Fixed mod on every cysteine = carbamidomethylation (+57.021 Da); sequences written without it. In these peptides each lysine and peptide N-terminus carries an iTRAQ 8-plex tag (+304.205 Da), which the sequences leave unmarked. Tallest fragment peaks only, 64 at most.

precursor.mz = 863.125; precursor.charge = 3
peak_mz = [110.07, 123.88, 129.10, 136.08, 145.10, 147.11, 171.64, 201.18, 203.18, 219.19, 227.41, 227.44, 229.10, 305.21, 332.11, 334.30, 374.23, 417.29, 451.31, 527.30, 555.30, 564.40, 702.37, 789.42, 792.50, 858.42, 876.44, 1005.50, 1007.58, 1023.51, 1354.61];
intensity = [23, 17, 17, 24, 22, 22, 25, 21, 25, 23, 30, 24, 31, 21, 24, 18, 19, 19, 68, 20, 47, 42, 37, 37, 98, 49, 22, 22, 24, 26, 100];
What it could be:
1. SYFSSFTDDIISQPMLK, 0.99
Elemental formula: C104[13C]14H183N25[15N]2O35S
Bonds covered: 10 of 16
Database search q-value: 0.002
Species: Capra hircus
Peak identities: y(1) at 451.31 | y(2) at 564.40 | y(4) at 792.50 | y(6) at 1007.58 | b(2) at 555.30 | b(3) at 702.37 | b(4) at 789.42 | b(5) at 876.44 | b(6) at 1023.51 | b(9) at 1354.61 | b(5)-H2O at 858.42 | b(6)-H2O at 1005.50 | a(2) at 527.30 | int(PM) at 229.10 | int(TDD) at 332.11 | immonium Y at 136.08 | whole tag at 305.21

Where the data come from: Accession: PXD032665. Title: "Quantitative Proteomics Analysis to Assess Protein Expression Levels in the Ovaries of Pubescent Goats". Biological source: Capra hircus. Conditions of this sample: strain: Anhui white goat; material: ovary; itraq mix: prepubertal and pubertal ovaries. The enzyme used for digestion was trypsin. The instrument was Q Exactive HF.